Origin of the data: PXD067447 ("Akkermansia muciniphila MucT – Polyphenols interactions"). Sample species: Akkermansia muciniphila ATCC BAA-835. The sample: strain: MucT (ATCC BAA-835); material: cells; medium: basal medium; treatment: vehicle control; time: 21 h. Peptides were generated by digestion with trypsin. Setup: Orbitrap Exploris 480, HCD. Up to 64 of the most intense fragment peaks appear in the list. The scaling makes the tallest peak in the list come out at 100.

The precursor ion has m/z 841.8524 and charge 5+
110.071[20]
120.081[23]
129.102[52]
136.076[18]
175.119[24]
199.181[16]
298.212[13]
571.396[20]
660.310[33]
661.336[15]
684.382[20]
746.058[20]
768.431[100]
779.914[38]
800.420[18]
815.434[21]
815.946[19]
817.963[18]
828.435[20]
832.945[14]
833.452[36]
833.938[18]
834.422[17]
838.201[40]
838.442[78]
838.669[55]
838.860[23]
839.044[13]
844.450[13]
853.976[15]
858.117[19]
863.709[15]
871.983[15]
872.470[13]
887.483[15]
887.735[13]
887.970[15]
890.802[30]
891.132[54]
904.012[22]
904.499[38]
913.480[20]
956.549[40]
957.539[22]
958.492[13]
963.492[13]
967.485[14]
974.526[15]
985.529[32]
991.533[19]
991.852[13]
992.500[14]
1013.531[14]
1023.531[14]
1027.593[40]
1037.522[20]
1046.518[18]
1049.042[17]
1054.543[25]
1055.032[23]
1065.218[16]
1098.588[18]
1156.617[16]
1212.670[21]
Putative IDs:
1) GRPSFDPLIIHVHHGSEVEKYTAVPEGLKDLVHTLASR (fairly high)
Molecular formula: C189H298N54O55
Mass error: +1.8 ppm
Matched intensity: 37%
Bond coverage: 10 of 37
Species: Akkermansia muciniphila
Residues whose order the peaks leave open: G1-D6, P7-H11, H13-E19, T22-A23, P25-V32, H33-S37
Peak annotations:
imm H	110.071
imm F	120.081
imm Y	136.076
y1	175.119
b6	660.310
y6	684.382
b20+++	746.058
y14++	768.431
b21+++	800.420
y15++	817.963
prec-NH3^5	838.442
b24+++	890.802
b24+++ iso1	891.132
y17++	904.012
y26+++	958.492
y18++	985.529
y27+++	991.533
b19++	1054.543